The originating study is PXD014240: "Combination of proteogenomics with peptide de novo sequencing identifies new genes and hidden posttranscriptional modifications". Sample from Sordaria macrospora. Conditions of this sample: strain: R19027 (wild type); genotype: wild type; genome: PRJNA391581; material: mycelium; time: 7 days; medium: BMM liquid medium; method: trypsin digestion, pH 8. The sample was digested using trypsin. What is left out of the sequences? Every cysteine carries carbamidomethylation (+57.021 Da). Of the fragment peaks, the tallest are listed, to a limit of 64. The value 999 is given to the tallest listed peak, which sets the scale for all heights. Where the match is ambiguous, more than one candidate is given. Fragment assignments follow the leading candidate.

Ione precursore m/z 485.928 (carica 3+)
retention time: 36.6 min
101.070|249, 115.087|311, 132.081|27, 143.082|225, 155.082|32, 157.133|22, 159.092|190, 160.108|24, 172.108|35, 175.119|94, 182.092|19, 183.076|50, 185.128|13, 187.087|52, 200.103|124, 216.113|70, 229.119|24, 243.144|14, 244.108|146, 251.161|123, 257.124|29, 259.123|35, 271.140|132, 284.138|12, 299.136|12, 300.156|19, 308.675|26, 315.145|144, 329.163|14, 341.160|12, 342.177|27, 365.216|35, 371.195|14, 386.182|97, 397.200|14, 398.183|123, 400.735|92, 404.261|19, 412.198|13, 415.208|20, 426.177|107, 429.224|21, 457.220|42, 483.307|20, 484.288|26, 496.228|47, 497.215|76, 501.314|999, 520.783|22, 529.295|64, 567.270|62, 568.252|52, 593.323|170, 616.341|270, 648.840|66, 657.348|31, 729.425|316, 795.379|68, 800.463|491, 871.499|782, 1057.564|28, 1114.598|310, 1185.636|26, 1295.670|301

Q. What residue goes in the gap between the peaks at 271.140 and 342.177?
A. Observed 71.037, residue mass 71.037, matched to alanine (A).

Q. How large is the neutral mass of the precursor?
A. From (m/z − 1.00728) × 3 we get 1454.762 Da.

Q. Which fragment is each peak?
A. 175.119 y1 | 404.261 y3 | 501.314 y4 | 251.161 y4^2 | 616.341 y5 | 308.675 y5^2 | 729.425 y6 | 365.216 y6^2 | 800.463 y7 | 400.735 y7^2 | 871.499 y8 | 529.295 y9^2 | 1114.598 y10 | 1185.636 y11 | 593.323 y11^2 | 657.348 y12^2 | 143.082 b2 | 271.140 b3 | 342.177 b4 | 483.307 y4-H2O | 484.288 y4-NH3 | 520.783 y9-NH3^2 | 648.840 y12-NH3^2 | 567.270 b6-H2O | 568.252 b6-NH3 | 115.087 a2 | 243.144 a3 | 157.133 int. AL-CO | 172.108 int. AQ-CO | 185.128 int. AL | 200.103 int. AQ | 216.113 int. GW-CO | 229.119 int. LD | 244.108 int. GW | 257.124 int. QAG | 300.156 int. ALD | 315.145 int. AGW | 329.163 int. WAA | 371.195 int. AALD | 386.182 int. AGWA | 101.070 imm Q | 159.092 imm W

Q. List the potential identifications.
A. AAQAGWAALDPTKR
Reliability: 0.99
Other candidates: none in contention

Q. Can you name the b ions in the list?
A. b2, b3 and b4.

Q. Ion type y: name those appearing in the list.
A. y1, y3, y4, y5, y6, y7, y8, y9, y10, y11 and y12.

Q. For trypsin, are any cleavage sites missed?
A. 1 missed, following K13.